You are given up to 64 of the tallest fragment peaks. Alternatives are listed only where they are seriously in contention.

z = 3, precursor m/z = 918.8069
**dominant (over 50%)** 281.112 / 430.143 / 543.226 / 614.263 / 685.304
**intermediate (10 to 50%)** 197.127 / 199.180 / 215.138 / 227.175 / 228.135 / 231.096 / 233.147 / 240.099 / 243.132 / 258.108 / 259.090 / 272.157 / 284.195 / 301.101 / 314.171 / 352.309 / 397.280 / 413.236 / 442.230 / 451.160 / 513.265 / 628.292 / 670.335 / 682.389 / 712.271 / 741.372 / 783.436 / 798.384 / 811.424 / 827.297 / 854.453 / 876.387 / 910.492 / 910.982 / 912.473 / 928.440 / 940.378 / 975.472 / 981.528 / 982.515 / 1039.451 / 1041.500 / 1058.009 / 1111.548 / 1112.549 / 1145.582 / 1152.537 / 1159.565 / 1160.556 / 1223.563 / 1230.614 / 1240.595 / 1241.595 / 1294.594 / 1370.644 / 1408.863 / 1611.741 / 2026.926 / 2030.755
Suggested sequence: AIEQADLLQEEAETPRSVLEEIGLT [0.90]
Calculated mass: 2753.3971 Da
Error: +0.6 ppm
Observed mass: 2753.399 Da
Peak annotations: y2-H2O at 215.138; y2 at 233.147; y3-H2O at 272.157; internal IGL at 284.195; b3 at 314.171; internal ADLL at 413.236; b4 at 442.230; b5 at 513.265; b6 at 628.292; b7 at 741.372; b8 at 854.453; b9 at 982.515; b10 at 1111.548; y20-H2O++ at 1112.549; b11-NH3 at 1223.563; b11 at 1240.595; b11 13C at 1241.595; b12-NH3 at 1294.594

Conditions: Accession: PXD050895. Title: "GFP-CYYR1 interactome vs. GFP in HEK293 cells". Sample from Homo sapiens. GFP-Trap pull-down from transfected HEK293 lysates, on-bead trypsin/LysC digestion, C18 StageTip desalting; nanoLC (50 cm C18, 91 min gradient) on Q Exactive HF-X, data-dependent top-20 HCD, label-free quantification. Experimental condition: strain: HEK293; material: cell lysate; extract: GFP-Trap affinity pull-down. Proteolytic enzyme: trypsin. Instrument: Q Exactive HF-X, HCD.